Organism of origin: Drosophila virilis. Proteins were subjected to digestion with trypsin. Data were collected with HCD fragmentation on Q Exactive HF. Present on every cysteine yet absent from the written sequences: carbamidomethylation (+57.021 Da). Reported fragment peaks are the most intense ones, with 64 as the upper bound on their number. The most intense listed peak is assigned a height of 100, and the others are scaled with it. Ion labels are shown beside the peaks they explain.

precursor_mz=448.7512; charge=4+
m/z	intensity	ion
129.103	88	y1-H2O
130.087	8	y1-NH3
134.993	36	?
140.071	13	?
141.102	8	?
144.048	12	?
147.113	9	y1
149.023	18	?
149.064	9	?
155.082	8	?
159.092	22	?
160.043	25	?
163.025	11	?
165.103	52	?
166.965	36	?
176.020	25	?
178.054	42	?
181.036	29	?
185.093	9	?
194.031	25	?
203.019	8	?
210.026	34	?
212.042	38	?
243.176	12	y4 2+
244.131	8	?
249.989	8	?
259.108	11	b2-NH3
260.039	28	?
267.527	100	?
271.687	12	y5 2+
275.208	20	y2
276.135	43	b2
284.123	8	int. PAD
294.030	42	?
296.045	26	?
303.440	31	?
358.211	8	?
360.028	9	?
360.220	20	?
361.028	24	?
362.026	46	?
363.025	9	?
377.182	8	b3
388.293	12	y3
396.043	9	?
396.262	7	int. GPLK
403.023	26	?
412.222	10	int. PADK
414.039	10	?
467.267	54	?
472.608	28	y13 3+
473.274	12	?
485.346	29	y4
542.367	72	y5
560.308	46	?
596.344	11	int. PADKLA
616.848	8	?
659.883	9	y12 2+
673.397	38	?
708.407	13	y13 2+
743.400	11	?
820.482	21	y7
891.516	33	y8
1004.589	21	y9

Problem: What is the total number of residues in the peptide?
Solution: A total of 16 residues.

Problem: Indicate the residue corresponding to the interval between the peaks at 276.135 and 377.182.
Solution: The step is 101.047; threonine (T) has residue mass 101.048 and matches it.

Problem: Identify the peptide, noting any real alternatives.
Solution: FQTPADKLAFMGPLKK, probability 99%